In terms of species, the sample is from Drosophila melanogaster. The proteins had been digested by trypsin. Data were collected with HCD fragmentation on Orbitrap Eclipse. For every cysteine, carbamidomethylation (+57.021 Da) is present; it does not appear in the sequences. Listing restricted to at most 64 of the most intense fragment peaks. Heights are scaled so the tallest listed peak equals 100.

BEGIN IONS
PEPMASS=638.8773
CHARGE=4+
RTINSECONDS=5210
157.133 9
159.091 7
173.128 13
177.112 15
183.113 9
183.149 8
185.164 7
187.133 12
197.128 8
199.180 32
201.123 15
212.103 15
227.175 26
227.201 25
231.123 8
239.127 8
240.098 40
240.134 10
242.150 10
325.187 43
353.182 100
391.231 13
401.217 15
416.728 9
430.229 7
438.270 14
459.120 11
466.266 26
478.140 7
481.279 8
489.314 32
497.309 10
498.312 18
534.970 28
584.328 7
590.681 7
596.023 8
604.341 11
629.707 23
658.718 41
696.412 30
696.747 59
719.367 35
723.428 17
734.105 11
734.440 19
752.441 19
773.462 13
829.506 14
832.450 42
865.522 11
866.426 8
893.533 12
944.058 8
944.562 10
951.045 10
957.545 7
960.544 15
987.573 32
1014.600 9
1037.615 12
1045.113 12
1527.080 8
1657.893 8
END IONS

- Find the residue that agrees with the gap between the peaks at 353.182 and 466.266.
  A gap of 113.084 fits leucine or isoleucine (L/I), residue mass 113.084.

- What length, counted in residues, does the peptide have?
  22 residues long.

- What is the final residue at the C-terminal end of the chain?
  K, lysine.

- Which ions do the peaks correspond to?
  489.314 is y4+; 604.341 is y5+; 719.367 is y6+; 832.450 is y7+; 416.728 is y7++; 960.544 is y8+; 723.428 is y12++; 829.506 is y14++; 893.533 is y15++; 596.023 is y15+++; 944.058 is y16++; 629.707 is y16+++; 987.573 is y17++; 658.718 is y17+++; 696.412 is y18+++; 734.105 is y19+++; 240.098 is b2+; 353.182 is b3+; 466.266 is b4+; 212.103 is a2+; 325.187 is a3+; 438.270 is a4+; 173.128 is int. LS-CO; 183.113 is int. LS-H2O; 199.180 is int. IL-CO; 201.123 is int. LS; 227.175 is int. IL; 242.150 is int. QI; 430.229 is int. LSTQ; 696.747 is y18+++ iso1; 734.440 is y19+++ iso1; 944.562 is y16++ iso1

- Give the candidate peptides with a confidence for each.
  1) (pyro)-QQILLSTQLVKMILKIDDVRSK, 0.99

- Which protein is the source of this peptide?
  T-complex protein 1 subunit epsilon (CCT5, Q7KKI0), residues 516 to 537 (shared; other genes: 1).

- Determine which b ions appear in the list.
  b2, b3 and b4.

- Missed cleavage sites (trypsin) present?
  The missed-cleavage count is 3, with no cut after K11, K15 and R20.

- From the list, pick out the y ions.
  y4, y5, y6, y7, y8, y12, y14, y15, y16, y17, y18 and y19.